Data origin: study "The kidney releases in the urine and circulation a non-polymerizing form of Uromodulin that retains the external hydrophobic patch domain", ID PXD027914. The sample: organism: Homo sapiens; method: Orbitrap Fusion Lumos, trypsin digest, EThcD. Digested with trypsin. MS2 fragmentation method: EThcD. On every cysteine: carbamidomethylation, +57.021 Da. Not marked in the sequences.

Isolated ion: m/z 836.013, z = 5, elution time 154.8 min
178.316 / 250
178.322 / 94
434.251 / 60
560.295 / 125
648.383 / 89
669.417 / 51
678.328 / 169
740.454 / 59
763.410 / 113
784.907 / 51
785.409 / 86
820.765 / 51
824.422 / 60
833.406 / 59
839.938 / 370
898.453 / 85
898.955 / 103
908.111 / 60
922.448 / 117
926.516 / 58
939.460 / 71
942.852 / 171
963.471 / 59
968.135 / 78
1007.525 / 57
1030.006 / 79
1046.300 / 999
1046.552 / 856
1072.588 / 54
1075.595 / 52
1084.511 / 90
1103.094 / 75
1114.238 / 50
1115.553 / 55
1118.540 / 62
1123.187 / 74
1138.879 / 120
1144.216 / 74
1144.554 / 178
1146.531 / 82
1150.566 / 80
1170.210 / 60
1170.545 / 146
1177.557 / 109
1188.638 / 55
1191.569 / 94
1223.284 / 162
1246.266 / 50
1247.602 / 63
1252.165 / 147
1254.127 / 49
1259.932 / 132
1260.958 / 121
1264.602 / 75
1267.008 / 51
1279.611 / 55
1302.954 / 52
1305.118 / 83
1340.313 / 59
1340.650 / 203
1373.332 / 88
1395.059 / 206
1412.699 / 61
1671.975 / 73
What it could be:
- RPYTLDYIEHIFTEFDELHGDRHFSDDAAIVGGIAR - high, 90%
Formula: C188H275N51O58
Calculated mass: 4175.0137 Da
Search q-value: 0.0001
Stretches of unproven order: T4-L5, Y7-E14, D16-L18, H19-G20, F24-D26, D27-A28, I30-G32, G33-A35
Fragment annotation:
178.316 / 250 [?]
178.322 / 94 [?]
434.251 / 60 [c3]
560.295 / 125 [?]
648.383 / 89 [c5]
669.417 / 51 [z7]
678.328 / 169 [?]
740.454 / 59 [z8]
763.410 / 113 [c6]
784.907 / 51 [z15(2+)]
785.409 / 86 [z15(2+)+i]
820.765 / 51 [?]
824.422 / 60 [?]
833.406 / 59 [?]
839.938 / 370 [?]
898.453 / 85 [c14(2+)]
898.955 / 103 [c14(2+)+i]
908.111 / 60 [?]
922.448 / 117 [c22(3+)]
926.516 / 58 [z10]
939.460 / 71 [z18(2+)]
942.852 / 171 [?]
963.471 / 59 [b15(2+)]
968.135 / 78 [c23(3+)]
1007.525 / 57 [?]
1030.006 / 79 [?]
1046.300 / 999 [?]
1046.552 / 856 [?]
1072.588 / 54 [?]
1075.595 / 52 [?]
1084.511 / 90 [c26(3+)]
1103.094 / 75 [?]
1114.238 / 50 [?]
1115.553 / 55 [?]
1118.540 / 62 [?]
1123.187 / 74 [?]
1138.879 / 120 [z30(3+)]
1144.216 / 74 [y30(3+)]
1144.554 / 178 [y30(3+)+i]
1146.531 / 82 [c28(3+)]
1150.566 / 80 [c18(2+)]
1170.210 / 60 [c29(3+)]
1170.545 / 146 [c29(3+)+i]
1177.557 / 109 [?]
1188.638 / 55 [?]
1191.569 / 94 [z22(2+)]
1223.284 / 162 [?]
1246.266 / 50 [?]
1247.602 / 63 [c20(2+)]
1252.165 / 147 [?]
1254.127 / 49 [?]
1259.932 / 132 [c32(3+)]
1260.958 / 121 [?]
1264.602 / 75 [?]
1267.008 / 51 [?]
1279.611 / 55 [?]
1302.954 / 52 [z34(3+)]
1305.118 / 83 [c21(2+)]
1340.313 / 59 [c35(3+)]
1340.650 / 203 [y35(3+)]
1373.332 / 88 [?]
1395.059 / 206 [?]
1412.699 / 61 [z14]
1671.975 / 73 [?]